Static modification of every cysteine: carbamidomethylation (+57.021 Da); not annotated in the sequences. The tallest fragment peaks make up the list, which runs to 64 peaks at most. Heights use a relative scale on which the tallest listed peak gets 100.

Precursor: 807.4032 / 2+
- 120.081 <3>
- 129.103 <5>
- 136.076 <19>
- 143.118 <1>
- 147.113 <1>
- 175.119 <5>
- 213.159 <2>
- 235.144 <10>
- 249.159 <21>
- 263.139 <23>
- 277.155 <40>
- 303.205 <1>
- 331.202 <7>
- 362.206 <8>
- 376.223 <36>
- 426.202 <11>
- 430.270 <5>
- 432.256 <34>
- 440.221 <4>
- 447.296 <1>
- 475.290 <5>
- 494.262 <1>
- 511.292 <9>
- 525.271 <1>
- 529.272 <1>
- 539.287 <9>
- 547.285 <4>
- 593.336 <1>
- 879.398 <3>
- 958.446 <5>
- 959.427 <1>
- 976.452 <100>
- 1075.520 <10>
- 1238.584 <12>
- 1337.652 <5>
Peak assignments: y1 (175.119); y4 (432.256); y5 (547.285); y9 (879.398); y10 (976.452); y11 (1075.520); y12 (1238.584); y13 (1337.652); b2 (277.155); b3 (376.223); b4 (539.287); y5-H2O (529.272); y10-H2O (958.446); y10-NH3 (959.427); a2 (249.159); a4 (511.292); internal LV (213.159); internal VY-CO (235.144); internal VY (263.139); internal VYV (362.206); internal LVYV (475.290); immonium Y (136.076)
First choice: YLVYVPGGSMN(+0.98)GISR - high, 99%
Molecular formula: C72H112N18O22S
Calculated mass: 1612.7919 Da
Mass error: -0.1 ppm
Intensity explained: 89%
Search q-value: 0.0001
Precursor neutral mass: 1612.792 Da
Order taken from the database: Y1-L2, G7-M10, G12-S14

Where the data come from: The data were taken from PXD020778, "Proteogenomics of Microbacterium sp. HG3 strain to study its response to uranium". The material is from Microbacterium sp. Recorded for this sample: strain: HG3. For digestion, trypsin was used. Measured on Q Exactive HF.